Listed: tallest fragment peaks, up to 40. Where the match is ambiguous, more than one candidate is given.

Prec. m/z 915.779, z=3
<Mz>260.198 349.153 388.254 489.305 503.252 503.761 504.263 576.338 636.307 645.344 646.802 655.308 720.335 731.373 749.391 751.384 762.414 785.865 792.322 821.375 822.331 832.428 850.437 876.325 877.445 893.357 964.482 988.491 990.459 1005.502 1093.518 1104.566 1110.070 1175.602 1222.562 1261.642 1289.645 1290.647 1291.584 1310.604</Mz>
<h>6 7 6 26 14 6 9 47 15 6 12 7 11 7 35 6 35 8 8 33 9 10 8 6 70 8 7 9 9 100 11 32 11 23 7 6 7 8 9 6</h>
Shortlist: {"ILMYDITNEESFNAVQDWSTQIK": "99%"}
Chemical formula: C122H185N29O41S
Calculated mass: 2744.3003 Da
Intensity explained: 76%
Backbone bonds with an ion: 16 of 22
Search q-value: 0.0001
Precursor neutral mass: 2744.315 Da
Cleavage: one end was not made by the enzyme
Order not shown by the fragments: I1-D5, S11-F12, I22-K23
Fragment ions:
260.198	y2+
388.254	y3+
489.305	y4+
576.338	y5+
762.414	y6+
877.445	y7+
1005.502	y8+
503.252	y8++
1104.566	y9+
1175.602	y10+
1289.645	y11+
636.307	b5+
749.391	b6+
850.437	b7+
964.482	b8+
1093.518	b9+
1222.562	b10+
990.459	y17-NH3++
731.373	b6-H2O+
832.428	b7-H2O+
1291.584	b11-H2O+
349.153	int(SFN)
1290.647	y11+ iso1

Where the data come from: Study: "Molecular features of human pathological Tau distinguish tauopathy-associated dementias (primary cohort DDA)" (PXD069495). The biological source of the sample is Homo sapiens. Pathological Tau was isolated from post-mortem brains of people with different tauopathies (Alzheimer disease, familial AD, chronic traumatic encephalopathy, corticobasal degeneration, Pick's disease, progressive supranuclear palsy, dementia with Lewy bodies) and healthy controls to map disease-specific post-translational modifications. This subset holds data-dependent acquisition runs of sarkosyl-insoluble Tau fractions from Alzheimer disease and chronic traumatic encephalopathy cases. Sample details: material: cerebral cortex; clinical group: Alzheimer disease; extract: sarkosyl-insoluble fraction. The digesting enzyme was trypsin. Analysis was carried out on timsTOF Pro.